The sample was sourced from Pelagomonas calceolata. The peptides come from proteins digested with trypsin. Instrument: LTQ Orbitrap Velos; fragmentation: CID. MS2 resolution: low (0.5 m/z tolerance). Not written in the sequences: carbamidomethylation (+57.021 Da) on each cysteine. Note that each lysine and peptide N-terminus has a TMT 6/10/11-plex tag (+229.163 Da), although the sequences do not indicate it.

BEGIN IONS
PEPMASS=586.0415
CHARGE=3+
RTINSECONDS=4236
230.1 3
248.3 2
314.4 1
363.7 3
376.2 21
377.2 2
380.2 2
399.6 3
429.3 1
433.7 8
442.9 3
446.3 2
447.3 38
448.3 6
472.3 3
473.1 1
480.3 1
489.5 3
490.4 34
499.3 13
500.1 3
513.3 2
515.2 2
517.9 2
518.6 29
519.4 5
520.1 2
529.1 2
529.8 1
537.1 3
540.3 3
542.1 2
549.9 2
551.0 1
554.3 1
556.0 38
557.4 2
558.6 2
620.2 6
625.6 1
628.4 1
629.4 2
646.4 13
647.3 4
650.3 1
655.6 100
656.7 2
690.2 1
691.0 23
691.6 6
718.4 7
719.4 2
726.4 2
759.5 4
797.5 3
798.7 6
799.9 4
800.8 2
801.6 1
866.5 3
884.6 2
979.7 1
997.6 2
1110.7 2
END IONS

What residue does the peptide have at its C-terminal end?
K, that is, lysine.

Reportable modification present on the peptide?
No, none.

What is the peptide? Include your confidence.
1) ALGLAAASLLQAAK 0.99

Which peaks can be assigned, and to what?
y1 at 376.2 | y2 at 447.3 | y3 at 518.6 | y4 at 646.4 | y5 at 759.5 | y5++ at 380.2 | b7 at 797.5 | b8++ at 442.9 | b9 at 997.6 | b9++ at 499.3 | b10 at 1110.7 | b10++ at 556.0 | b13++ at 691.0 | b8-H2O at 866.5 | b8-H2O++ at 433.7 | b9-H2O++ at 490.4 | b12++ or b5 at 655.6 | y1 13C at 377.2 | y2 13C at 448.3 | y3 13C at 519.4 | y4 13C at 647.3

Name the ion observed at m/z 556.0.
The peak at m/z 556.0 comes from b10++, that is, the first 10 residues (ALGLAAASLL), charge 2+.

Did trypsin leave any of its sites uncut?
It has none.

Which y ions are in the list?
y1, y2, y3, y4 and y5.

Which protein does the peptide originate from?
Fe2OG dioxygenase domain-containing protein (PECAL_1P07890, A0A8J2S464), residues 181 to 194 (shared; other genes: 1).